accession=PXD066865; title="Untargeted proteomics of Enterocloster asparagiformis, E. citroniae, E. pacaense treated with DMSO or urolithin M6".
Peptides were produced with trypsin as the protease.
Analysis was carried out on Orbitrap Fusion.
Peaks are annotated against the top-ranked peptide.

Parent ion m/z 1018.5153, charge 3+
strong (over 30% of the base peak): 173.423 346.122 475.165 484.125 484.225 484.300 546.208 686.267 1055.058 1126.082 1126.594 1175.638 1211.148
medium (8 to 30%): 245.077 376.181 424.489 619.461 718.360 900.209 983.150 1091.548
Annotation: 718.360 = y13++ | 1055.058 = y19++ | 1126.082 = y21++ +AA | 1175.638 = y22++ +V | 1211.148 = y23++ +A | 346.122 = b3 +[+27.9949]-TTD | 475.165 = b4 +E | 546.208 = b5 +A | 686.267 = b7-H2O | 245.077 = int DE | 1126.594 = y21++ iso1
Suggested sequence: [+27.9949]-TTDEASAVAAGLYQVIGADIDDKYIAQVK (tentative)